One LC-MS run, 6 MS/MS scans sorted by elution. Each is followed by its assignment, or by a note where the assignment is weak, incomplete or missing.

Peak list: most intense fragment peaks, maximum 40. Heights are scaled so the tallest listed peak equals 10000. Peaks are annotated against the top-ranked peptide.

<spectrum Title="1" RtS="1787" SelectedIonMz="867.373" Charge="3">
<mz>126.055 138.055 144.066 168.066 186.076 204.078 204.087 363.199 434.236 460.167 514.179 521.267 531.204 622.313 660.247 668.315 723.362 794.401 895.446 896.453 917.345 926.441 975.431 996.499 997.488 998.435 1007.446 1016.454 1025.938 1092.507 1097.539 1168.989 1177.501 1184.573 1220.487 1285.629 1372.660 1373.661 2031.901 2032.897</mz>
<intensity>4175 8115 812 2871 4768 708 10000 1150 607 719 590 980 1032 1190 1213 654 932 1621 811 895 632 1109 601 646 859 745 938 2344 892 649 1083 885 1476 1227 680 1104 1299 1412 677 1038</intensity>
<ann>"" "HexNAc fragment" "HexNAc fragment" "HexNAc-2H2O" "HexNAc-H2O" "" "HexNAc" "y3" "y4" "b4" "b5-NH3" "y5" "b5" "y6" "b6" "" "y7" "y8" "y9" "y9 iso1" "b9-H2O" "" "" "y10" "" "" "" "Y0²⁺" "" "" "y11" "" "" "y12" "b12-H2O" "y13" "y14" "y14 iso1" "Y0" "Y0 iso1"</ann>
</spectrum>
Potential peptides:
  TDDQAESTSTTTATTSATSR plus O-linked sugar of composition HexNAc2Hex1 (+568.212 Da), site not determined (prob. 0.90)
Neutral mass: 2599.097 Da

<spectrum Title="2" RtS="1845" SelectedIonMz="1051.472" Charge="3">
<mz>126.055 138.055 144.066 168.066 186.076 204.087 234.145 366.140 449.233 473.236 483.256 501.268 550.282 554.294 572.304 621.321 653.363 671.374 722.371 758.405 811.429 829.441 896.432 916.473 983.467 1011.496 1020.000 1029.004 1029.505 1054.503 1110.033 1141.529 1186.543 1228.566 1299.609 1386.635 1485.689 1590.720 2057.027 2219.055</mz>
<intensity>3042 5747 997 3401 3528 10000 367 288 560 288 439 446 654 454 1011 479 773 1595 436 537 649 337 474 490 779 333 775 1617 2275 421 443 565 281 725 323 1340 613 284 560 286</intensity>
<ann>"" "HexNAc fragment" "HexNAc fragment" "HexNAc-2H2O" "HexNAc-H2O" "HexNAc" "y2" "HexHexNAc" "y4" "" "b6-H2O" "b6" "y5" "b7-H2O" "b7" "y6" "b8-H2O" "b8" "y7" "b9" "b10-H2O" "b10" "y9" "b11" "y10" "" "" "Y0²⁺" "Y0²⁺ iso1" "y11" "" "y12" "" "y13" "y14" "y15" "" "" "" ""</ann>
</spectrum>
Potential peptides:
  AVATSAAVSASSASSSTATSQSK and O-linked sugar of composition HexNAc3Hex3 (+1095.397 Da), position not fixed by the fragments (prob. 0.90)
Neutral mass: 3151.394 Da

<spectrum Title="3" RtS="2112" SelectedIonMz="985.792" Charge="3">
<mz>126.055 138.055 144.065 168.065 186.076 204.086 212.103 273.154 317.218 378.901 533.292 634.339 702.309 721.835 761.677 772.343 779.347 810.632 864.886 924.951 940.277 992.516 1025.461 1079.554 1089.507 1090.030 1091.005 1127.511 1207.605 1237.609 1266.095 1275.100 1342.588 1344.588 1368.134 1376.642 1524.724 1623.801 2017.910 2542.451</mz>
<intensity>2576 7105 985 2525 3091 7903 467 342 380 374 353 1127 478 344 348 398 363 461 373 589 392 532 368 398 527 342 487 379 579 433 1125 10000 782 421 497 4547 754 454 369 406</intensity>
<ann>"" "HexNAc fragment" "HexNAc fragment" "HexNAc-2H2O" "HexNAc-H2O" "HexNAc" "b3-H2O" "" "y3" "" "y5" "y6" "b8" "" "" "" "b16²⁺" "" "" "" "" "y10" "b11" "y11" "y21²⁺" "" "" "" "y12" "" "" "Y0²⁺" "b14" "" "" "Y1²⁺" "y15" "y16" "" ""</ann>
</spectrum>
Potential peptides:
  ASAAASQDSHVTTDQSSATVTSEVAK with O-linked sugar of composition HexNAc2 (+406.159 Da); the site is not settled (prob. 0.90)
Neutral mass: 2954.354 Da

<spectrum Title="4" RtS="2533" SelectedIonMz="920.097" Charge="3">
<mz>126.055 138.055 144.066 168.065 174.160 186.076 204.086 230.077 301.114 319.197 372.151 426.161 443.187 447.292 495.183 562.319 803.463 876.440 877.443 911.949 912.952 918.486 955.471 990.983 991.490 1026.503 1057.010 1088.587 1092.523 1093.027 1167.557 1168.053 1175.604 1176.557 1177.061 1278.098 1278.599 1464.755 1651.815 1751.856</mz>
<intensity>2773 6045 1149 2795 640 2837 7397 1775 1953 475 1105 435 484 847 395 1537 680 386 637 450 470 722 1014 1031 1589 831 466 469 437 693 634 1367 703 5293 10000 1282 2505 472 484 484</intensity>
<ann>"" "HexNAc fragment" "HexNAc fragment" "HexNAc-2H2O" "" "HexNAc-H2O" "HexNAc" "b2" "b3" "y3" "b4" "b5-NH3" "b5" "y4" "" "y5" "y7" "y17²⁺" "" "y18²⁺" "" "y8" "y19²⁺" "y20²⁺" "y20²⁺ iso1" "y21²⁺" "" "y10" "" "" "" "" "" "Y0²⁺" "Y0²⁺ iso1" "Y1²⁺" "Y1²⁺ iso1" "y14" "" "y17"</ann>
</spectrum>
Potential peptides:
  DNAAASATADSTTSAVDQLDKTAK + O-linked sugar of composition HexNAc2 (+406.159 Da) (site open) (prob. 0.90)
Neutral mass: 2757.269 Da

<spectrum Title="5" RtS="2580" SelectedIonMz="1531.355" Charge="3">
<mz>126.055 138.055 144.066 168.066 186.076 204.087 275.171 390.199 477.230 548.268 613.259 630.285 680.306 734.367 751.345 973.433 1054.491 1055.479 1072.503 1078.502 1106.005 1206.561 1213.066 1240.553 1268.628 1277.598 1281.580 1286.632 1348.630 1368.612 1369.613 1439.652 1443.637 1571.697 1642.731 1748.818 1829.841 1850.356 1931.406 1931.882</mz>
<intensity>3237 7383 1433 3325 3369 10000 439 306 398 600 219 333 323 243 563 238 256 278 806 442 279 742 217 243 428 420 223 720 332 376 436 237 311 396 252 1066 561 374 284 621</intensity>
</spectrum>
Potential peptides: unassigned
Neutral mass: 4591.043 Da

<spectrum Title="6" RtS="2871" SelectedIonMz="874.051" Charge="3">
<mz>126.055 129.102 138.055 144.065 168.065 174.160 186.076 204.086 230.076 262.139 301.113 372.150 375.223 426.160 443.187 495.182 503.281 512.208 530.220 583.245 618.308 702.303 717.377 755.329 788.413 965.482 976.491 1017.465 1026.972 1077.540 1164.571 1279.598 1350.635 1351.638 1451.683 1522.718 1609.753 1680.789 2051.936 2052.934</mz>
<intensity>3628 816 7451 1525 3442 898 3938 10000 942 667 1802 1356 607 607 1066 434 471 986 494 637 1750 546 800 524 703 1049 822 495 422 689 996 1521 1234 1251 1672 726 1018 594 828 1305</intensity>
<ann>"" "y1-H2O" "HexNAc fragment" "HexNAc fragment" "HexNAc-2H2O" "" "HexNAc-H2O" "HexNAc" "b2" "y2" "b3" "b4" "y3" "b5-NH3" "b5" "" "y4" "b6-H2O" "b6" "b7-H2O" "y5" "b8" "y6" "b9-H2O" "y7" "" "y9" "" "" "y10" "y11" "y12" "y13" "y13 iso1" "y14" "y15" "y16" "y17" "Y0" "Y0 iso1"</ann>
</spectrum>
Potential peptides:
  DNAAASATADSTTSAVDQLDK, carrying O-linked sugar of composition HexNAc2Hex1 (+568.212 Da) at an undetermined site (prob. 0.90)
Neutral mass: 2619.131 Da

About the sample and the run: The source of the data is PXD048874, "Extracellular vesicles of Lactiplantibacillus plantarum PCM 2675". Recorded for this sample: organism: Lactiplantibacillus plantarum; strain: PCM 2675; material: extracellular vesicles; medium: MRS agar. Proteolytic enzyme: trypsin. Recorded on Q Exactive HF.